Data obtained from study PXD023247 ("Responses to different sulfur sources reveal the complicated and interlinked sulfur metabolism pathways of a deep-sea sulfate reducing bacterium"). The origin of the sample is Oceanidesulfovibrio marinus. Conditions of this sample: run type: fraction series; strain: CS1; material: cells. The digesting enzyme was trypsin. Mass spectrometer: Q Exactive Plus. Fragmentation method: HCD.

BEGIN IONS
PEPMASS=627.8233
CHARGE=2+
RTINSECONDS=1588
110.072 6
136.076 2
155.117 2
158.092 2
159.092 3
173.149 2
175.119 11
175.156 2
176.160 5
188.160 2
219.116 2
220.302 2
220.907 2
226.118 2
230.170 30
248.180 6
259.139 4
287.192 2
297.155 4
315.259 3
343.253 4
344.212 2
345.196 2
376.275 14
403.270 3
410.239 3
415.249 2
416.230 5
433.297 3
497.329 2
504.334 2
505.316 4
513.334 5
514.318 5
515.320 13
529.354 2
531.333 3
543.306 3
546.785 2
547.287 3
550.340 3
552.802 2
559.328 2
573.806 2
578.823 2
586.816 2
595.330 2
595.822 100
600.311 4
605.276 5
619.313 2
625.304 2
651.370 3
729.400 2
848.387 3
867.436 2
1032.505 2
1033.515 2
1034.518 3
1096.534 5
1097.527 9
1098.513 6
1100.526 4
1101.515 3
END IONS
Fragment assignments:
  175.119 y1 +R
  343.253 b1 +(+229.16)-I
  559.328 b3 +SE
  158.092 y1-NH3
  259.139 y2-NH3
  848.387 y7-CH4SO
  729.400 b5-CH4SO
  315.259 a1
  531.333 a3
  595.822 parent-CH4SO^2+
  619.313 parent-NH3^2+
  159.092 imm(W)
  230.170 intact tag
Proposed sequence: (+229.16)-ISEM(+15.99)SWTR (unlikely)
Neutral mass: 1253.632 Da